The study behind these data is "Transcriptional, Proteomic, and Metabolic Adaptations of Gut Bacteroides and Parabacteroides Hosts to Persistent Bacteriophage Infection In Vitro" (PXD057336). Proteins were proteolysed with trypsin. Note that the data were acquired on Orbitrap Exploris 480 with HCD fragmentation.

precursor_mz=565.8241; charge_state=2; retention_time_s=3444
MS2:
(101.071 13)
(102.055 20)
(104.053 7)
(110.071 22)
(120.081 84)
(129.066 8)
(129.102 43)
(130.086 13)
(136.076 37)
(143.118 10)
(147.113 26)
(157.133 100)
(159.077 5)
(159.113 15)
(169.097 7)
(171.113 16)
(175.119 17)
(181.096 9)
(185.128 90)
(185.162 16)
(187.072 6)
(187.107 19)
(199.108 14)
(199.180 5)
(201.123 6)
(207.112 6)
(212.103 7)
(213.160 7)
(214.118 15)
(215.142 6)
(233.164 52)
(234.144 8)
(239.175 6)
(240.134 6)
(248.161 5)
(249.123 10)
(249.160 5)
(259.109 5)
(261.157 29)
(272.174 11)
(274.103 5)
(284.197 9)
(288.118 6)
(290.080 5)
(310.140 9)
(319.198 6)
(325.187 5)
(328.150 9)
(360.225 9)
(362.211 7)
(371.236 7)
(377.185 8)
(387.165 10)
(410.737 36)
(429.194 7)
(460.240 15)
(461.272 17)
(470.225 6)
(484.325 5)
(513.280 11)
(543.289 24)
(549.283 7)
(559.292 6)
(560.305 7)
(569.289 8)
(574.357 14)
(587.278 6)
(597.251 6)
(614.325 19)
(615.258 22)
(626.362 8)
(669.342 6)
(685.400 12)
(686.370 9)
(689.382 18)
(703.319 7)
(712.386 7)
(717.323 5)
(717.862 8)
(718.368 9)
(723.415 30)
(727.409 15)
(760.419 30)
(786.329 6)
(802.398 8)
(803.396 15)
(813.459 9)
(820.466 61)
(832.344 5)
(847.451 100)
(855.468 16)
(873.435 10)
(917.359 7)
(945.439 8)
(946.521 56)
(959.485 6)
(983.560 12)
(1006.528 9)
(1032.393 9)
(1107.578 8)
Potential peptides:
  ALVSADITVNK: 99%
Mass error: -0.6 ppm | Explained intensity: 35% | Backbone bonds with an ion: 9 of 10 | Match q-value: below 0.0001 | Order taken from the database: A1-L2
Marked peaks: 129.102 (y1-H2O); 130.086 (y1-NH3); 147.113 (y1); 157.133 (a2); 185.128 (b2); 261.157 (y2); 274.103 (int SAD); 284.197 (b3); 360.225 (y3); 461.272 (y4); 574.357 (y5); 689.382 (y6); 760.419 (y7); 847.451 (y8); 946.521 (y9)
Probably mixed in: FLPTETGEPPLGHATK (3+, m/z 565.63): 248.161 (y2); 319.198 (y3); 513.280 (y5); 626.362 (y6); 723.415 (y7); 820.466 (y8); 1006.528 (y10); 1107.578 (y11)